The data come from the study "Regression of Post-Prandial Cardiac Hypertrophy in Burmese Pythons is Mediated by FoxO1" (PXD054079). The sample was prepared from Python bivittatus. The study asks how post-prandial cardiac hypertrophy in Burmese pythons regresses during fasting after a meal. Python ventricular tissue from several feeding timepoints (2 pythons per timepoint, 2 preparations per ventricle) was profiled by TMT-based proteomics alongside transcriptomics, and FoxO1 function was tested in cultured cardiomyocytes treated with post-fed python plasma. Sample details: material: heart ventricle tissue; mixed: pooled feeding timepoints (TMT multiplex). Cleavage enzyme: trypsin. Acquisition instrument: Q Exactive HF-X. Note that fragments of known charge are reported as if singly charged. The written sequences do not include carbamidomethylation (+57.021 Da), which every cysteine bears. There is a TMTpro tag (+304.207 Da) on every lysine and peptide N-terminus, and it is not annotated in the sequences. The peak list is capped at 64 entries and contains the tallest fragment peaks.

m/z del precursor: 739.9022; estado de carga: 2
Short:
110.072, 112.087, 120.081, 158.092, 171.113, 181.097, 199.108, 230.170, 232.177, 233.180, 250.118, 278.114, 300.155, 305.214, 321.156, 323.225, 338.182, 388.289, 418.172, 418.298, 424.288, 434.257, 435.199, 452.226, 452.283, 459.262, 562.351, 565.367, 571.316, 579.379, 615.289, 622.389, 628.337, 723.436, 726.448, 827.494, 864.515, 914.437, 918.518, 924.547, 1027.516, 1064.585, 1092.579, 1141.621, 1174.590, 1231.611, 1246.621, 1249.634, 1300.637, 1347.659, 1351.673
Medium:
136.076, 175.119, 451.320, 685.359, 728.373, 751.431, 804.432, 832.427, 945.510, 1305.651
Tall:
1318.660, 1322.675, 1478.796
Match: FLGELYNYR (0.99)
Mods: only the fixed ones; Precursor mass error: +0.6 ppm; Explained intensity: 35%; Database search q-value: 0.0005; Neutral mass: 1477.790 Da; Order not fixed by the main ion series: none
Ion assignments:
y1 175.12
y2 338.18
y3 452.23
y4 615.29
y5 728.37
y7 914.44
y8 1027.52
b1 452.28
b2 565.37
b3 622.39
b4 751.43
b5 864.52
b7 1141.62
y1-NH3 158.09
y2-NH3 321.16
y3-NH3 435.20
a1 424.29
a4 723.44
precursor 1478.80
LGE internal 300.16
immonium R-NH3 112.09
immonium F 120.08
immonium Y 136.08
cleaved tag 305.21